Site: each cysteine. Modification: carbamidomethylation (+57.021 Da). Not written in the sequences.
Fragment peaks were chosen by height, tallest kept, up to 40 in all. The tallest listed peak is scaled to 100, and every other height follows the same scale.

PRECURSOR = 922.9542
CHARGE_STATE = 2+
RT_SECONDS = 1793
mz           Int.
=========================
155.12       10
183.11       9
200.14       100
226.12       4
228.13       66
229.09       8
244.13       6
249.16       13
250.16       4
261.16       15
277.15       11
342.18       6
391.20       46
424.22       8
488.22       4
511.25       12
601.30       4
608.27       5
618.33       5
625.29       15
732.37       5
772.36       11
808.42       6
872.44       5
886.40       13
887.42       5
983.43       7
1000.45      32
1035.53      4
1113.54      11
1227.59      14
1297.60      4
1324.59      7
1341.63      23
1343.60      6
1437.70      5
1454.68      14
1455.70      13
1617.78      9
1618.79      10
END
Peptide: NIYLNNINNFNSYNK
Confidence in the match: secure
PTMs: none; Molecular formula: C82H121N23O26; Error: +4.6 ppm; Intensity explained: 84%
Interpreted peaks:
  261.16 y2
  424.22 y3
  511.25 y4
  625.29 y5
  772.36 y6
  886.40 y7
  1000.45 y8
  1113.54 y9
  1227.59 y10
  1341.63 y11
  1617.78 y13
  228.13 b2
  391.20 b3
  618.33 b5
  732.37 b6
  244.13 y2-NH3
  608.27 y5-NH3
  983.43 y8-NH3
  1324.59 y11-NH3
  1437.70 y12-NH3
  601.30 b5-NH3
  200.14 a2
  229.09 int(NN)
  249.16 int(IY-CO)
  277.15 int(IY)
  342.18 int(LNN)
  1618.79 y13 M+1

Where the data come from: Cleavage enzyme: trypsin. Ions fragmented via HCD.